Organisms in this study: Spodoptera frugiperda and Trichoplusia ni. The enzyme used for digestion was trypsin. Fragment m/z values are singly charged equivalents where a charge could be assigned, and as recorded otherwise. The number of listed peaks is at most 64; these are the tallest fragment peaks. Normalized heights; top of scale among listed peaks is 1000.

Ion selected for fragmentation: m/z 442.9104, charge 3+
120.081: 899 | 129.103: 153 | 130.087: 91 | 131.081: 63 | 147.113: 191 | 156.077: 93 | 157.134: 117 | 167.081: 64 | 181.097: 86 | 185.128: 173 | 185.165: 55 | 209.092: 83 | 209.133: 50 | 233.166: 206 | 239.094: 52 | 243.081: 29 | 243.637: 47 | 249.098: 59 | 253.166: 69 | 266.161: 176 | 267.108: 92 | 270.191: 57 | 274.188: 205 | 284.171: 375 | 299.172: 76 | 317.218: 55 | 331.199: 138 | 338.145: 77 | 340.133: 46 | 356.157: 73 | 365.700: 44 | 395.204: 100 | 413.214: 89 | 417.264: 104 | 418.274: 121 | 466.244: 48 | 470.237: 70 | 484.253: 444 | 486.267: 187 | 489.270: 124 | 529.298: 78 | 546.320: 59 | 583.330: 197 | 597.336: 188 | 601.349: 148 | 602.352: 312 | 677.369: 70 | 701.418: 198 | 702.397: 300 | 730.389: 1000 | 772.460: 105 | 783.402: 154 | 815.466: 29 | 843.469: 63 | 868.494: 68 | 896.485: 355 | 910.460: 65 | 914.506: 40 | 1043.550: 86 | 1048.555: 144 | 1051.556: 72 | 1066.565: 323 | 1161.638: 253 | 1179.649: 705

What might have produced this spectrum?
FLRPSELAEHK (high, 99%)

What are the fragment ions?
| m/z | ion |
|---|---|
| 147.113 | y1 |
| 284.171 | y2 |
| 413.214 | y3 |
| 484.253 | y4 |
| 597.336 | y5 |
| 299.172 | y5²⁺ |
| 910.460 | y8 |
| 1066.565 | y9 |
| 1179.649 | y10 |
| 417.264 | b3 |
| 209.133 | b3²⁺ |
| 601.349 | b5 |
| 730.389 | b6 |
| 365.700 | b6²⁺ |
| 843.469 | b7 |
| 914.506 | b8 |
| 1043.550 | b9 |
| 129.103 | y1-H2O |
| 130.087 | y1-NH3 |
| 266.161 | y2-H2O |
| 395.204 | y3-H2O |
| 466.244 | y4-H2O |
| 1048.555 | y9-H2O |
| 1161.638 | y10-H2O |
| 583.330 | b5-H2O |
| 233.166 | a2 |
| 702.397 | a6 |
| 157.134 | LA-CO internal |
| 185.128 | LA internal |
| 249.098 | EH-H2O internal |
| 267.108 | EH internal |
| 270.191 | LR internal |
| 338.145 | AEH internal |
| 470.237 | RPSE internal |
| 120.081 | imm. F |